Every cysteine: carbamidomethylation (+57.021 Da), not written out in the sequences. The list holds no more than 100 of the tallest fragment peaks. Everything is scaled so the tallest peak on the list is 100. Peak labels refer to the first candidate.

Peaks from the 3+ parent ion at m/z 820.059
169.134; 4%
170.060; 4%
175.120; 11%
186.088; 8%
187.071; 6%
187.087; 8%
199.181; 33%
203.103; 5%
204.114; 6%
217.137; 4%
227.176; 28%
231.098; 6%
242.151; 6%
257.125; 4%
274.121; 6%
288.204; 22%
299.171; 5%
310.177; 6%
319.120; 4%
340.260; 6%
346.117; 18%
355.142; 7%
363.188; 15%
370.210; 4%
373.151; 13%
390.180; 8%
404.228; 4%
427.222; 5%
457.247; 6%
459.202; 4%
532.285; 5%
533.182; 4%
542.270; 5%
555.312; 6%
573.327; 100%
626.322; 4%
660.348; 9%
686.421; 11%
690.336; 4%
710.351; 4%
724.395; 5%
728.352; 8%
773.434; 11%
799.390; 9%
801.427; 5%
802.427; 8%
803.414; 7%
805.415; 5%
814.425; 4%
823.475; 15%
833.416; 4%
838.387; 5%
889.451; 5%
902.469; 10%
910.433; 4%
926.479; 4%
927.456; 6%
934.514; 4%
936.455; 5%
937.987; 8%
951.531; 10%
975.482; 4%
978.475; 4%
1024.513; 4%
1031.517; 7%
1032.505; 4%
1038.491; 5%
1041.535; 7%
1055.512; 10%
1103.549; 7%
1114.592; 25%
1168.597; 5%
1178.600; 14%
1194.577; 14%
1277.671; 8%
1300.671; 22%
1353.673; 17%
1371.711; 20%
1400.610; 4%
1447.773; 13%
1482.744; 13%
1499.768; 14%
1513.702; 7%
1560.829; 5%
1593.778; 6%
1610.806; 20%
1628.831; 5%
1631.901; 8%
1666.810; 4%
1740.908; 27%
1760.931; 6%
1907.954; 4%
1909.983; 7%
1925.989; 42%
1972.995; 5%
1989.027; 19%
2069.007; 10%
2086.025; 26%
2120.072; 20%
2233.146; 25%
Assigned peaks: 186.088: GQ internal, 187.071: b2, 242.151: QL internal, 257.125: QQ internal, 299.171: GQL internal, 346.117: CGQ internal, 355.142: b3-H2O, 363.188: y3, 370.210: QLQ internal, 373.151: b3, 427.222: PLSE internal, 459.202: CGQL internal, 533.182: b4, 542.270: YQHI internal, 555.312: y5-H2O, 573.327: y5, 805.415: y13-H2O 2+, 814.425: y13 2+, 823.475: y7, 926.479: y15-NH3 2+, 951.531: y8, 1114.592: y9, 1300.671: y10, 1371.711: y11, 1482.744: y12-NH3, 1499.768: y12, 1610.806: y13-NH3, 1740.908: y14, 1925.989: y16, 2069.007: y17-NH3, 2086.025: y17
Peptide call: ADWCGQLQQAWYQHIPLSEK
Reliability: very strong
Modified residues: only the fixed ones | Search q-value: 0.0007 | Measured neutral mass: 2457.155 Da | Residues whose order the peaks leave open: A1-D2, G5-Q6, H14-I15, P16-L17, S18-K20

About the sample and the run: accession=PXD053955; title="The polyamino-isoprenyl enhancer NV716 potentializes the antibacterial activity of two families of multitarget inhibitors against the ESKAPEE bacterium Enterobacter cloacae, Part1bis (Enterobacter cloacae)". The sample was prepared from Enterobacter cloacae. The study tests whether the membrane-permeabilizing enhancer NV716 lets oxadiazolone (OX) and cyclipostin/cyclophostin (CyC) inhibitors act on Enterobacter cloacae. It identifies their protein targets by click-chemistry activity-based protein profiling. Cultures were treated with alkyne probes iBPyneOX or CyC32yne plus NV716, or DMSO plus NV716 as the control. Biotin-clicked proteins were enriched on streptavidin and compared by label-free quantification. Experimental condition: strain: ATCC 23355; material: cell lysate; extract: streptavidin enrichment of click-labelled proteins. Protein cleavage by trypsin. Analysis was carried out on Q Exactive Plus. Processing: isotope clusters collapsed and converted to charge 1; other peaks left as measured.